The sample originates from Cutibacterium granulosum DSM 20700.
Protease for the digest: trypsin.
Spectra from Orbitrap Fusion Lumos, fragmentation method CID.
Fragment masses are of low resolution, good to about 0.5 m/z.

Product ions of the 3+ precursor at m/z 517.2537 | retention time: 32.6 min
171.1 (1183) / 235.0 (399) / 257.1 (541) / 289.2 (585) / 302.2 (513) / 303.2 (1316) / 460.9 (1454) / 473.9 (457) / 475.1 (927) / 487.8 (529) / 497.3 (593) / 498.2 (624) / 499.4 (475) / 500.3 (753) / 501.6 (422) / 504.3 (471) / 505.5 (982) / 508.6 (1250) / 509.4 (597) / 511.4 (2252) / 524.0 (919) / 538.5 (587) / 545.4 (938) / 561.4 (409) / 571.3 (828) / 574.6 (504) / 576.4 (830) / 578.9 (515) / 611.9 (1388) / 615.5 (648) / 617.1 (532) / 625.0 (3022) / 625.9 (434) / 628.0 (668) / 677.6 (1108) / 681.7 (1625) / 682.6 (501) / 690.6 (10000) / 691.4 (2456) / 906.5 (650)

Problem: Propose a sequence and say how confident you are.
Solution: GIMTTVHAYTGDQR - firm, 99%

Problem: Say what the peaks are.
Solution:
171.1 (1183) [b2] / 235.0 (399) [unknown] / 257.1 (541) [unknown] / 289.2 (585) [unknown] / 302.2 (513) [b3] / 303.2 (1316) [y2] / 460.9 (1454) [y12³⁺] / 473.9 (457) [unknown] / 475.1 (927) [y4] / 487.8 (529) [b9²⁺] / 497.3 (593) [unknown] / 498.2 (624) [unknown] / 499.4 (475) [unknown] / 500.3 (753) [unknown] / 501.6 (422) [unknown] / 504.3 (471) [b5] / 505.5 (982) [unknown] / 508.6 (1250) [unknown] / 509.4 (597) [unknown] / 511.4 (2252) [precursor-H2O³⁺] / 524.0 (919) [y9²⁺] / 538.5 (587) [b10²⁺] / 545.4 (938) [unknown] / 561.4 (409) [unknown] / 571.3 (828) [unknown] / 574.6 (504) [y10²⁺] / 576.4 (830) [y5] / 578.9 (515) [unknown] / 611.9 (1388) [unknown] / 615.5 (648) [unknown] / 617.1 (532) [unknown] / 625.0 (3022) [y11²⁺] / 625.9 (434) [unknown] / 628.0 (668) [unknown] / 677.6 (1108) [unknown] / 681.7 (1625) [unknown] / 682.6 (501) [unknown] / 690.6 (10000) [y12²⁺] / 691.4 (2456) [unknown] / 906.5 (650) [unknown]

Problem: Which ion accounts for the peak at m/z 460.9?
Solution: Ion y12³⁺ is the peak at m/z 460.9: the last 12 residues (MTTVHAYTGDQR), charge 3+.